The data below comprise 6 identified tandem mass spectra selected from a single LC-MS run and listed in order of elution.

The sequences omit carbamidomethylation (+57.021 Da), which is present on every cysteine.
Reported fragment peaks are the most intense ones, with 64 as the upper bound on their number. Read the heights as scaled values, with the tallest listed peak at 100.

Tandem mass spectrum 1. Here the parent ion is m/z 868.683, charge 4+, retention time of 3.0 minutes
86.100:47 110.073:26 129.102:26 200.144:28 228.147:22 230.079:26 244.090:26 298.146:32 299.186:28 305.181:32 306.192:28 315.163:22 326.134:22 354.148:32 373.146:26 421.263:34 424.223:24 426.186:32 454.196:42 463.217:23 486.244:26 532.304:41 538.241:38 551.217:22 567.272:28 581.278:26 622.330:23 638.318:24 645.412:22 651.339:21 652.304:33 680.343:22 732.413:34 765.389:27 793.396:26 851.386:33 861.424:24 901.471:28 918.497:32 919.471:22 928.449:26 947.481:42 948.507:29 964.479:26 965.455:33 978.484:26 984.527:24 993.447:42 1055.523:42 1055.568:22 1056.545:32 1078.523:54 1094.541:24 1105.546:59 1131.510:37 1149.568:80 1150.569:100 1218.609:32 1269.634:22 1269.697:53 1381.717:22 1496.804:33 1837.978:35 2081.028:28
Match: GVENIHNSINALQQDVQDNLTIADHSLQVSAK, 0.90
Interpreted peaks:
86.100 47 unknown
110.073 26 Imm-H
129.102 26 a2
200.144 28 unknown
228.147 22 unknown
230.079 26 unknown
244.090 26 unknown
298.146 32 unknown
299.186 28 unknown
305.181 32 y3
306.192 28 unknown
315.163 22 int. NSI
326.134 22 unknown
354.148 32 unknown
373.146 26 unknown
421.263 34 unknown
424.223 24 unknown
426.186 32 unknown
454.196 42 unknown
463.217 23 unknown
486.244 26 unknown
532.304 41 y5
538.241 38 unknown
551.217 22 unknown
567.272 28 unknown
581.278 26 unknown
622.330 23 unknown
638.318 24 unknown
645.412 22 unknown
651.339 21 unknown
652.304 33 unknown
680.343 22 unknown
732.413 34 y7
765.389 27 unknown
793.396 26 unknown
851.386 33 b8
861.424 24 unknown
901.471 28 unknown
918.497 32 unknown
919.471 22 unknown
928.449 26 unknown
947.481 42 unknown
948.507 29 unknown
964.479 26 b9
965.455 33 unknown
978.484 26 unknown
984.527 24 y9
993.447 42 unknown
1055.523 42 unknown
1055.568 22 y10
1056.545 32 b29³⁺
1078.523 54 b10
1094.541 24 unknown
1105.546 59 y20²⁺
1131.510 37 unknown
1149.568 80 b11
1150.569 100 b11 M+1
1218.609 32 unknown
1269.634 22 unknown
1269.697 53 y12
1381.717 22 unknown
1496.804 33 y14
1837.978 35 unknown
2081.028 28 unknown

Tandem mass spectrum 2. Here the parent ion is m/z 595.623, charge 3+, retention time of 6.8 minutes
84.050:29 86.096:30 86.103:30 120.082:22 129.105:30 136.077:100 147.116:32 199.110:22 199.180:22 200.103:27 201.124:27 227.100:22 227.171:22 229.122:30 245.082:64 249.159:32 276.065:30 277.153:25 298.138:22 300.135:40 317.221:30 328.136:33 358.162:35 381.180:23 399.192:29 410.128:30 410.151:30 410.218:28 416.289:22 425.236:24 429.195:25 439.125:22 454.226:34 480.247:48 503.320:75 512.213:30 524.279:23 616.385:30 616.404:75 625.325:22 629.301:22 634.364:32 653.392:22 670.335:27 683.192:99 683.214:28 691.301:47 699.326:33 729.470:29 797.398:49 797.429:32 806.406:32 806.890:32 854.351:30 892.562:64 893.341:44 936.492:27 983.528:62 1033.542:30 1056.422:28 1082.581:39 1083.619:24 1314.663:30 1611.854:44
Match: CDYDEPLYLISVVAK, 0.99
Interpreted peaks:
84.050 29 unknown
86.096 30 Imm-L/I
86.103 30 unknown
120.082 22 unknown
129.105 30 unknown
136.077 100 Imm-Y
147.116 32 unknown
199.110 22 unknown
199.180 22 unknown
200.103 27 unknown
201.124 27 y2-NH3
227.100 22 unknown
227.171 22 unknown
229.122 30 unknown
245.082 64 unknown
249.159 32 unknown
276.065 30 b2
277.153 25 unknown
298.138 22 unknown
300.135 40 unknown
317.221 30 y3
328.136 33 unknown
358.162 35 unknown
381.180 23 unknown
399.192 29 unknown
410.128 30 unknown
410.151 30 unknown
410.218 28 unknown
416.289 22 y4
425.236 24 unknown
429.195 25 unknown
439.125 22 b3
454.226 34 unknown
480.247 48 unknown
503.320 75 y5
512.213 30 unknown
524.279 23 unknown
616.385 30 unknown
616.404 75 y6
625.325 22 unknown
629.301 22 unknown
634.364 32 unknown
653.392 22 unknown
670.335 27 unknown
683.192 99 b5
683.214 28 unknown
691.301 47 unknown
699.326 33 unknown
729.470 29 unknown
797.398 49 unknown
797.429 32 unknown
806.406 32 unknown
806.890 32 unknown
854.351 30 unknown
892.562 64 y8
893.341 44 b7
936.492 27 unknown
983.528 62 unknown
1033.542 30 unknown
1056.422 28 unknown
1082.581 39 unknown
1083.619 24 unknown
1314.663 30 unknown
1611.854 44 unknown
Looks chimeric with: EDIIAQVPEATMVSVYMDLKK [z=4] - b3 358.16, y5 634.36, y6 797.43, y8 983.53

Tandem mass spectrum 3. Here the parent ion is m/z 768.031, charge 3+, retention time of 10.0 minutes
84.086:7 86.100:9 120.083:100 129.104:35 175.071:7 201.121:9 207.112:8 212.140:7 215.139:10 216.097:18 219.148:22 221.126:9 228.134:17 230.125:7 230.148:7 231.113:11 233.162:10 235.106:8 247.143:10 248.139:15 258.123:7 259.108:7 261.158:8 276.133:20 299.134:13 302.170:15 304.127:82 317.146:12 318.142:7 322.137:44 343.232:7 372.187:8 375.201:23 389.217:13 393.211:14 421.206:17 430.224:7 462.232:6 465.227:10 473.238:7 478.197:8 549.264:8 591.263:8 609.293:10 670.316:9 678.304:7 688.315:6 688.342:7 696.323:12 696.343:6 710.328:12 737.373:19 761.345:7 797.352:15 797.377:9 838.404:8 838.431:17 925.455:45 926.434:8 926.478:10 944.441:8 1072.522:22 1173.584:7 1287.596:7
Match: SSFVQFLTNTFSTGSYQLM(+15.99)K, 0.90
Interpreted peaks:
84.086 7 unknown
86.100 9 unknown
120.083 100 Imm-F
129.104 35 unknown
175.071 7 b2
201.121 9 unknown
207.112 8 unknown
212.140 7 unknown
215.139 10 unknown
216.097 18 unknown
219.148 22 unknown
221.126 9 unknown
228.134 17 unknown
230.125 7 unknown
230.148 7 y2-CH4SO
231.113 11 unknown
233.162 10 unknown
235.106 8 unknown
247.143 10 unknown
248.139 15 unknown
258.123 7 unknown
259.108 7 unknown
261.158 8 unknown
276.133 20 unknown
299.134 13 int. TNT-H2O
302.170 15 unknown
304.127 82 b3-H2O
317.146 12 int. TNT
318.142 7 unknown
322.137 44 b3
343.232 7 y3-CH4SO
372.187 8 unknown
375.201 23 int. FVQ
389.217 13 y3-H2O
393.211 14 a4
421.206 17 b4
430.224 7 int. LTNT
462.232 6 int. SFVQ
465.227 10 unknown
473.238 7 unknown
478.197 8 unknown
549.264 8 b5
591.263 8 unknown
609.293 10 unknown
670.316 9 unknown
678.304 7 unknown
688.315 6 y12-NH3²⁺
688.342 7 unknown
696.323 12 b6
696.343 6 unknown
710.328 12 unknown
737.373 19 unknown
761.345 7 unknown
797.352 15 unknown
797.377 9 unknown
838.404 8 unknown
838.431 17 unknown
925.455 45 unknown
926.434 8 y8-NH3
926.478 10 unknown
944.441 8 unknown
1072.522 22 unknown
1173.584 7 unknown
1287.596 7 unknown

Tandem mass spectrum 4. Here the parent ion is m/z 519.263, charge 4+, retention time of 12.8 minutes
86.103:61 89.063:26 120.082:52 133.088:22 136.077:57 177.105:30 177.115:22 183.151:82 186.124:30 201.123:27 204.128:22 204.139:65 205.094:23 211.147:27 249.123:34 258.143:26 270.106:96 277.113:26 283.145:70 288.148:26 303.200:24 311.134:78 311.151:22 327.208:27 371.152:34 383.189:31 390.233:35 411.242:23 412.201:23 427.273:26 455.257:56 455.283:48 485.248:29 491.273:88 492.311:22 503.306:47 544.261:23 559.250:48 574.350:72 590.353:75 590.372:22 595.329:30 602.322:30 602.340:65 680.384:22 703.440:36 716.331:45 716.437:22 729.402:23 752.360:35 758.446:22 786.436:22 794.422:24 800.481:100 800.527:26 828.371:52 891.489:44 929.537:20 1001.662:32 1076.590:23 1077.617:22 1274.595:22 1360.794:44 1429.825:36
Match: FYFTPGDLGFEPIVTSVGK, 0.99
Interpreted peaks:
86.103 61 unknown
89.063 26 unknown
120.082 52 Imm-F
133.088 22 unknown
136.077 57 Imm-Y
177.105 30 unknown
177.115 22 unknown
183.151 82 unknown
186.124 30 y2-H2O
201.123 27 unknown
204.128 22 unknown
204.139 65 unknown
205.094 23 unknown
211.147 27 unknown
249.123 34 unknown
258.143 26 unknown
270.106 96 int. PGD
277.113 26 unknown
283.145 70 a2
288.148 26 unknown
303.200 24 y3
311.134 78 b2
311.151 22 unknown
327.208 27 unknown
371.152 34 int. TPGD
383.189 31 int. PGDL
390.233 35 y4
411.242 23 unknown
412.201 23 unknown
427.273 26 unknown
455.257 56 unknown
455.283 48 unknown
485.248 29 unknown
491.273 88 y5
492.311 22 unknown
503.306 47 unknown
544.261 23 unknown
559.250 48 b4
574.350 72 unknown
590.353 75 y6
590.372 22 unknown
595.329 30 unknown
602.322 30 unknown
602.340 65 unknown
680.384 22 unknown
703.440 36 y7
716.331 45 unknown
716.437 22 unknown
729.402 23 unknown
752.360 35 unknown
758.446 22 unknown
786.436 22 unknown
794.422 24 unknown
800.481 100 y8
800.527 26 unknown
828.371 52 b7
891.489 44 unknown
929.537 20 y9
1001.662 32 unknown
1076.590 23 y10
1077.617 22 unknown
1274.595 22 b11
1360.794 44 unknown
1429.825 36 unknown

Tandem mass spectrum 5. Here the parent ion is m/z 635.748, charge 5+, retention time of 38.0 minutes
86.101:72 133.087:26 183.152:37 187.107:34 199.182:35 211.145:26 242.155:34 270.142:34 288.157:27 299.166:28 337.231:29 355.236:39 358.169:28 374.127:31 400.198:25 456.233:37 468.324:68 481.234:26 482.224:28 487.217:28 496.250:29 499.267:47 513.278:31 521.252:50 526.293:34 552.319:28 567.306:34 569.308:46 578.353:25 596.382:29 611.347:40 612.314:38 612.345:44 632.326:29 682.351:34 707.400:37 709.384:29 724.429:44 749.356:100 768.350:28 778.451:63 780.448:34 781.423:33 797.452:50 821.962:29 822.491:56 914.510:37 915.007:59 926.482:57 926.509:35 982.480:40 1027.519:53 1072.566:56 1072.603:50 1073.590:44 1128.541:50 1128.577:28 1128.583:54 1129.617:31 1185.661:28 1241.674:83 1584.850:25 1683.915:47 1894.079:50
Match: QILIQQALGSNDPIVYVHLPIILDETSGK, 0.90
Interpreted peaks:
86.101 72 unknown
133.087 26 unknown
183.152 37 unknown
187.107 34 y2-NH3
199.182 35 unknown
211.145 26 unknown
242.155 34 unknown
270.142 34 unknown
288.157 27 unknown
299.166 28 unknown
337.231 29 unknown
355.236 39 b3
358.169 28 unknown
374.127 31 int. GSND
400.198 25 int. YVH
456.233 37 unknown
468.324 68 b4
481.234 26 unknown
482.224 28 unknown
487.217 28 unknown
496.250 29 unknown
499.267 47 unknown
513.278 31 int. YVHL
521.252 50 y5
526.293 34 unknown
552.319 28 unknown
567.306 34 unknown
569.308 46 unknown
578.353 25 b5-H2O
596.382 29 b5
611.347 40 unknown
612.314 38 unknown
612.345 44 unknown
632.326 29 unknown
682.351 34 unknown
707.400 37 b6-NH3
709.384 29 unknown
724.429 44 b6
749.356 100 y7
768.350 28 unknown
778.451 63 b7-NH3
780.448 34 unknown
781.423 33 unknown
797.452 50 unknown
821.962 29 unknown
822.491 56 unknown
914.510 37 unknown
915.007 59 unknown
926.482 57 unknown
926.509 35 unknown
982.480 40 unknown
1027.519 53 unknown
1072.566 56 unknown
1072.603 50 y10
1073.590 44 unknown
1128.541 50 unknown
1128.577 28 unknown
1128.583 54 unknown
1129.617 31 unknown
1185.661 28 y11
1241.674 83 unknown
1584.850 25 y14
1683.915 47 y15
1894.079 50 y17
Looks chimeric with: IALQNAVSVSSLLLTTEATVHEIK [z=4] - y4 526.29, b6 611.35, y8 926.48, y10 1128.58

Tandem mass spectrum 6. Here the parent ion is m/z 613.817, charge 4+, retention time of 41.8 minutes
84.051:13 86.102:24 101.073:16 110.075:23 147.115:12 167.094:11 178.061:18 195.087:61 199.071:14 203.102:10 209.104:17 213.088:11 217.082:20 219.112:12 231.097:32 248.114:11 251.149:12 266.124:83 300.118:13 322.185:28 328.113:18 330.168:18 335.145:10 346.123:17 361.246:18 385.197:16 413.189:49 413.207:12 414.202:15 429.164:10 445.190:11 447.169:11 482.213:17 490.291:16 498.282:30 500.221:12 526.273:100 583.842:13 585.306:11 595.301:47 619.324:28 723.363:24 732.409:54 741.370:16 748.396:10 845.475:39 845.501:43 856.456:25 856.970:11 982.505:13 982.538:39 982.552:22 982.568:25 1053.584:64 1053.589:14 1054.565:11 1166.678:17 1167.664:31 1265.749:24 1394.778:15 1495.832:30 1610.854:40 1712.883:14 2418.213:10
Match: GHAFLSQTDTEVIAHLLEETLK, 0.99
Interpreted peaks:
84.051 13 unknown
86.102 24 unknown
101.073 16 unknown
110.075 23 unknown
147.115 12 y1
167.094 11 a2
178.061 18 unknown
195.087 61 b2
199.071 14 int. TD-H2O
203.102 10 int. TE-CO
209.104 17 int. HA
213.088 11 int. TE-H2O
217.082 20 int. TD
219.112 12 int. AF
231.097 32 int. TE
248.114 11 b3-H2O
251.149 12 int. HL
266.124 83 b3
300.118 13 unknown
322.185 28 int. IAH
328.113 18 int. DTE-H2O
330.168 18 unknown
335.145 10 unknown
346.123 17 int. DTE
361.246 18 y3
385.197 16 a4
413.189 49 b4
413.207 12 unknown
414.202 15 unknown
429.164 10 unknown
445.190 11 int. DTEV
447.169 11 int. TDTE
482.213 17 unknown
490.291 16 y4
498.282 30 a5
500.221 12 unknown
526.273 100 b5
583.842 13 y10²⁺
585.306 11 unknown
595.301 47 b6-H2O
619.324 28 y5
723.363 24 b7-H2O
732.409 54 y6
741.370 16 b7
748.396 10 unknown
845.475 39 unknown
845.501 43 y7
856.456 25 y15²⁺
856.970 11 unknown
982.505 13 unknown
982.538 39 unknown
982.552 22 y8
982.568 25 unknown
1053.584 64 unknown
1053.589 14 y9
1054.565 11 unknown
1166.678 17 y10
1167.664 31 unknown
1265.749 24 y11
1394.778 15 y12
1495.832 30 y13
1610.854 40 y14
1712.883 14 unknown
2418.213 10 unknown

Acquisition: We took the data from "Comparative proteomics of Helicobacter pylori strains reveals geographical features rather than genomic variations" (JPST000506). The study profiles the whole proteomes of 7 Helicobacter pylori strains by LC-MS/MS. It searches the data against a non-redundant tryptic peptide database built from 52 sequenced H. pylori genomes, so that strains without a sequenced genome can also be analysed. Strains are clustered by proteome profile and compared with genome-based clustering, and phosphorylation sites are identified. Sample conditions: organism: Helicobacter pylori. Digest: trypsin.